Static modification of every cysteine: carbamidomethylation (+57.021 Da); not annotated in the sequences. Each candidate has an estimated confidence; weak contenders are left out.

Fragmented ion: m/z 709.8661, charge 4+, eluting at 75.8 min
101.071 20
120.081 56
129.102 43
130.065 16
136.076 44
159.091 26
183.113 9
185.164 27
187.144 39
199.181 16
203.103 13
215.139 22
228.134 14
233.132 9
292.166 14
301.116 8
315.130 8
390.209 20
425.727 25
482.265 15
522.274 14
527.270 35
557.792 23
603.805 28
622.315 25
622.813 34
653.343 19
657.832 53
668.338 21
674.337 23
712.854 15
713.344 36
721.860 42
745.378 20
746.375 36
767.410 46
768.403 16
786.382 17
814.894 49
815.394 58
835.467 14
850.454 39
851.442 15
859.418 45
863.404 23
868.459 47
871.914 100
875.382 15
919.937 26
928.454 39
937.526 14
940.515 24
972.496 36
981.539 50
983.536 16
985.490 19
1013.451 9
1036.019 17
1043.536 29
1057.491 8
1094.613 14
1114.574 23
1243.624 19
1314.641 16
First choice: YKGTAFVTLLNGEQAEAAINAFHQSR
Reliability: confident, 99%
Molecular formula: C126H194N36O39; Mass error: +1.7 ppm; Intensity explained: 76%; Bonds covered: 19 of 25; Species: Homo sapiens
Fragment assignments: Q immonium 101.071 | F immonium 120.081 | Y immonium 136.076 | int TL-CO 187.144 | int TL 215.139 | int LN 228.134 | b2 292.166 | int NGE 301.116 | int GEQ 315.130 | y3 390.209 | b8-H2O²⁺ 425.727 | b9-H2O²⁺ 482.265 | y9²⁺ 522.274 | y4 527.270 | y10²⁺ 557.792 | y11²⁺ 622.315 | y11²⁺ iso1 622.813 | y12²⁺ 657.832 | b6 668.338 | y5 674.337 | y13-H2O²⁺ 712.854 | y13-NH3²⁺ 713.344 | y13²⁺ 721.860 | y6 745.378 | b7 767.410 | y14²⁺ 786.382 | y15²⁺ 814.894 | y15²⁺ iso1 815.394 | b8-H2O 850.454 | y7 859.418 | y16-NH3²⁺ 863.404 | b8 868.459 | y16²⁺ 871.914 | y17-NH3²⁺ 919.937 | y17²⁺ 928.454 | y8 972.496 | b9 981.539 | y9 1043.536 | b10 1094.613 | y10 1114.574 | y11 1243.624 | y12 1314.641

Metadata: Species of origin: Homo sapiens. Sample details: strain: Jurkat; extract: K-GG peptide immunoprecipitation; method: SILAC triple labelling (light/medium/heavy), basic reversed-phase fractionation; fraction: basic reversed-phase fraction 7. Enzymatic digestion was performed using trypsin. Fragmentation was done with HCD.